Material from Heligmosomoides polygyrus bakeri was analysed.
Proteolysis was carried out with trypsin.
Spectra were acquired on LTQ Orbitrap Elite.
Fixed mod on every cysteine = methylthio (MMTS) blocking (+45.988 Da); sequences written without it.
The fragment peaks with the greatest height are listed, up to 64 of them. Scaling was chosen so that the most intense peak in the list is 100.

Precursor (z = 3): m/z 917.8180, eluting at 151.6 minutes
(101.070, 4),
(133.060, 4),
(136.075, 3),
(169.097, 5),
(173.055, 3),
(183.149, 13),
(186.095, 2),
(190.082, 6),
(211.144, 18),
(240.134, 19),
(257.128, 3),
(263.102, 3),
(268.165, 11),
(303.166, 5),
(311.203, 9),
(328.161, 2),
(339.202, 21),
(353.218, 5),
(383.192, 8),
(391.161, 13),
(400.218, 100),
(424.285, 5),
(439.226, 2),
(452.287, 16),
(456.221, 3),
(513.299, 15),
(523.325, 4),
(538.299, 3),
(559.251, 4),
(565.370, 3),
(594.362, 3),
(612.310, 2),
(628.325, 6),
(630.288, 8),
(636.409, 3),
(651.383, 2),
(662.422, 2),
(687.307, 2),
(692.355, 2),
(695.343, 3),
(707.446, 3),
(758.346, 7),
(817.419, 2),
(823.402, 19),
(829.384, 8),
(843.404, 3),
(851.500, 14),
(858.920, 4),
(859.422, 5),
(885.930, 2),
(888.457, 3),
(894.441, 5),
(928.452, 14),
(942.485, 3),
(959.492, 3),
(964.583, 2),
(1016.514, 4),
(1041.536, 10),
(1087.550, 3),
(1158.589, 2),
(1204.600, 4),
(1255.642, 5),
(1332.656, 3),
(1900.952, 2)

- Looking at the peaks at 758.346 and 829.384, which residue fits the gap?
  The observed gap, 71.038, agrees with the residue mass of alanine (A), 71.037.

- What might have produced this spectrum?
  FDQPAAGAAVLYQGANAAALPAAVLPLGN (confidence 99%)

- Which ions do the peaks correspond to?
  y4 400.218, internal PAAV 339.202, internal PAA 240.134, internal LP 211.144, internal PAAVL 452.287, y5 513.299, y9 851.500, b10 928.452, internal LP-CO 183.149, b3 391.161, internal PLG 268.165, b11 1041.536, b9 829.384, y4-NH3 383.192, b6 630.288, b8 758.346, y2 190.082, y3 303.166, internal PA 169.097, internal AALP 353.218, b5 559.251, imm(Q) 101.070, b12 1204.600, y1 133.060, y2-NH3 173.055, imm(Y) 136.075, b13 1332.656, b2 263.102, b20 1900.952, y10 964.583, b7 687.307, internal ANAA 328.161

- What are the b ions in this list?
  b2, b3, b5, b6, b7, b8, b9, b10, b11, b12, b13 and b20.

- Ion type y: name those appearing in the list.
  y1, y2, y3, y4, y5, y9 and y10.

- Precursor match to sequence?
  Calculated m/z: 917.8203; error: -2.5 ppm.